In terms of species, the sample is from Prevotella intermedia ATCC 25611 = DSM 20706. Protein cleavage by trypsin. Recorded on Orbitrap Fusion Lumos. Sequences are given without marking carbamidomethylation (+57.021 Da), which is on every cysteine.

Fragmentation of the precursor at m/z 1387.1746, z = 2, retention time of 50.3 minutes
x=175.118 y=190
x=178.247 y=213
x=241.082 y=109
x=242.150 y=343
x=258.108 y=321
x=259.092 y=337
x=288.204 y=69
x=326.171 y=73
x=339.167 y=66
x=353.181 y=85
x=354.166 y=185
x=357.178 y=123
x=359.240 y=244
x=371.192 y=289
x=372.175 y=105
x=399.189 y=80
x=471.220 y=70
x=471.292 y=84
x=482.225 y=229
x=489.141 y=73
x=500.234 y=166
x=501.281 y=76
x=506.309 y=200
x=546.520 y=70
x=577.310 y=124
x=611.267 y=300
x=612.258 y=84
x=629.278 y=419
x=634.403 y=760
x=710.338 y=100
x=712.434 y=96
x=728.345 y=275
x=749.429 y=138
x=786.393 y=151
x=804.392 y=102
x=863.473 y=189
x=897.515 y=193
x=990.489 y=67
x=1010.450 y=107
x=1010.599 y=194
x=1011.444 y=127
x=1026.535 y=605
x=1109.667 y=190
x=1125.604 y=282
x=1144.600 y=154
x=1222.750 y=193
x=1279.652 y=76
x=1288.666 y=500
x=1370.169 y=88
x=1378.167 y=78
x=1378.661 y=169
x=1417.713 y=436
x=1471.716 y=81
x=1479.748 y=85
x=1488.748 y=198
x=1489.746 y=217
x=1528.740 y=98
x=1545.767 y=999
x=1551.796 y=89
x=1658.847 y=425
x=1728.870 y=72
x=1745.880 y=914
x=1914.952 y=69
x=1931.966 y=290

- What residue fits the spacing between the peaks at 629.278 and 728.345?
  The peaks are 99.067 apart, matching valine (V) with residue mass 99.068.

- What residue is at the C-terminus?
  The residue is arginine (R).

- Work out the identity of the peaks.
  175.118 y1 +R, 288.204 y2 +L, 359.240 y3 +A, 506.309 y4 +F, 634.403 y5 +K, 749.429 y6 +D, 863.473 y7 +N, 1026.535 y8 +Y, 1125.604 y9 +V, 1288.666 y10 +Y, 1417.713 y11 +E, 1488.748 y12 +A, 1545.767 y13 +G, 1658.847 y14 +L, 1745.880 y15 +S, 1931.966 y16 +W, 259.092 b2 +EE, 372.175 b3 +L, 500.234 b4 +Q, 629.278 b5 +E, 728.345 b6 +V, 1471.716 y12-NH3, 1528.740 y13-NH3, 1728.870 y15-NH3, 1914.952 y16-NH3, 241.082 b2-H2O, 354.166 b3-H2O, 482.225 b4-H2O, 611.267 b5-H2O, 710.338 b6-H2O, 1010.450 b8-H2O, 1011.444 b8-NH3, 1378.167 p-H2O++, 1378.661 p-NH3++, 242.150 int. LQ, 258.108 int. QE, 339.167 int. QEV-H2O, 353.181 int. ELQ-H2O, 357.178 int. QEV, 371.192 int. ELQ, 471.220 int. QEVN, 1489.746 y12 isotope

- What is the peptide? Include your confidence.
  1) EELQEVNWSLGAEYVYNDKFALR 0.99

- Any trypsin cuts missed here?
  1 (after K19).

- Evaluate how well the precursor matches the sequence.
  Calc. m/z 1387.1770, error -1.8 ppm.